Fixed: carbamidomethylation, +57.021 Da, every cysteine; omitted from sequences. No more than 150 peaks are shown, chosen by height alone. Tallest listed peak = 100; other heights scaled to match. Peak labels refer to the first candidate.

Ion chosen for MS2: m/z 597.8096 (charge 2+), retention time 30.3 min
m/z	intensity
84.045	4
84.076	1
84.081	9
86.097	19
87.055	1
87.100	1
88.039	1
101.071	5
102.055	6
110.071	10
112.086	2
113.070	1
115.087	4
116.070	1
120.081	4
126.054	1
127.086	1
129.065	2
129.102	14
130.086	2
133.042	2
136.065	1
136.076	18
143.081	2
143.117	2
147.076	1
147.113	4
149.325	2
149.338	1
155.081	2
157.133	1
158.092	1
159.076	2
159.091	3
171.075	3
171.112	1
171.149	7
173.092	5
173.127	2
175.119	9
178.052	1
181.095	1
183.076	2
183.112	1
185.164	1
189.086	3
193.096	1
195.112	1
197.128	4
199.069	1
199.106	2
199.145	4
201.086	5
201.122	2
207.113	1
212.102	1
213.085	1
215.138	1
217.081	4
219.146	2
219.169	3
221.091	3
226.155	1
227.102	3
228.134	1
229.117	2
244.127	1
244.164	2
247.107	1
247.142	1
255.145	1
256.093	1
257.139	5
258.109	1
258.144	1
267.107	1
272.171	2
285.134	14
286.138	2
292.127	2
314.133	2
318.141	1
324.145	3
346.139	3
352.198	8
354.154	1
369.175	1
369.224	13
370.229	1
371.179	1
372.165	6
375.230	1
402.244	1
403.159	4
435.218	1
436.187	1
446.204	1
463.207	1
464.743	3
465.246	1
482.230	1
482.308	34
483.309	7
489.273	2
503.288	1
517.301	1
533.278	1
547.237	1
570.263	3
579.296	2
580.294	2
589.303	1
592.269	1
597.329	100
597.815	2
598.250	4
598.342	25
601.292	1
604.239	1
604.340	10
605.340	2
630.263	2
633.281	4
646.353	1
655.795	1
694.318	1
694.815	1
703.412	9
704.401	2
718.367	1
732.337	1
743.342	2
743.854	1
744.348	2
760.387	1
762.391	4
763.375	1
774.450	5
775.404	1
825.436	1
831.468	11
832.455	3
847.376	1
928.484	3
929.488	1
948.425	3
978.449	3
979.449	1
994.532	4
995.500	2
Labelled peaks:
175.12	y1 +R
375.23	y3 +TV
503.29	y4 +Q
604.34	y5 +T
703.41	y6 +V
774.45	y7 +A
831.47	y8 +G
994.53	y9 +Y
201.09	b2 +EA
158.09	y1-NH3
183.08	b2-H2O
346.14	b3-H2O
403.16	b4-H2O
102.06	a1
173.09	a2
589.30	p-NH3²⁺
228.13	int(GAV)
292.13	int(AYG)
84.05	imm E-H2O
101.07	imm Q
112.09	imm R-NH3
136.08	imm Y
605.34	y5 iso1
First choice: EAYGAVTQTVR
Confidence: confident
Modified residues: none; Error: +0.5 ppm; Intensity explained: 19%; Backbone bonds with an ion: 8 of 10; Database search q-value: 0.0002; Taxon: Homo sapiens; Precursor neutral mass: 1193.605 Da; Residues the ladder does not order: E1-A2, T9-V10

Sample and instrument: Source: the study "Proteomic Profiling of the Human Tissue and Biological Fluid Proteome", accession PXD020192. The sample material stems from Homo sapiens. Recorded for this sample: material: frontal cortex; clinical group: normal. Digestion protease: trypsin. Mass spectrometer: Q Exactive HF. Fragmentation method: HCD.